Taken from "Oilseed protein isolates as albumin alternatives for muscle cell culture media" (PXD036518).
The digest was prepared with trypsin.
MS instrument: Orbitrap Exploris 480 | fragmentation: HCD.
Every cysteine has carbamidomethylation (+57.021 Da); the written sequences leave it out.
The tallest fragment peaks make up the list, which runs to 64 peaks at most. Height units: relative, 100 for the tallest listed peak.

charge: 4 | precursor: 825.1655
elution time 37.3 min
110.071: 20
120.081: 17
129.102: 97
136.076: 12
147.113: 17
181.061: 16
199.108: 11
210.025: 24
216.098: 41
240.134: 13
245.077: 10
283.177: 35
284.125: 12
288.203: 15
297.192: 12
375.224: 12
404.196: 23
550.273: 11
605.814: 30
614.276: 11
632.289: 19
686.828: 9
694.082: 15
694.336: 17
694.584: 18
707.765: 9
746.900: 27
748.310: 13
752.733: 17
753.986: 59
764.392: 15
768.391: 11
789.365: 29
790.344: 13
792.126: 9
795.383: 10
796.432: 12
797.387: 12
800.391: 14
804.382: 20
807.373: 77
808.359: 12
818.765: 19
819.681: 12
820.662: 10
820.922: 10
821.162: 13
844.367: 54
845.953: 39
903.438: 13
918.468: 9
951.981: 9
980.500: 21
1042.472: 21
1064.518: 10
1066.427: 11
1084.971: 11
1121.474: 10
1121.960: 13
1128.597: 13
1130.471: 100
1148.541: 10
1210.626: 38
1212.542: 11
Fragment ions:
147.113: y1
375.224: y3
796.432: y7
1210.626: y11
605.814: y11^2
746.900: y14^2
845.953: y16^2
980.500: y19^2
1128.597: y22^2
752.733: y22^3
818.765: y24^3
918.468: y27^3
632.289: b6
844.367: b8
1042.472: b10
804.382: b16^2
903.438: b18^2
129.102: y1-H2O
284.125: b3-H2O
614.276: b6-H2O
795.383: b16-H2O^2
820.662: prec-H2O^4
283.177: internal KGP
297.192: internal PAK
110.071: imm(H)
Best match: [Acetyl]-ASTDKSPDPTPAKGPDPTPGKPMSVGQHVIDK
Certainty: good
Other contenders: none found
Modified residues: acetylation on the N-terminus
Molecular formula: C142H229N39O49S
Mass error: -0.5 ppm
Intensity explained: 44%
Cleavages seen: 11 of 31
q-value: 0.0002
From protein: Uncharacterized protein (LOC100305847, C6SWV3)
Species: Glycine max
Measured neutral mass: 3296.633 Da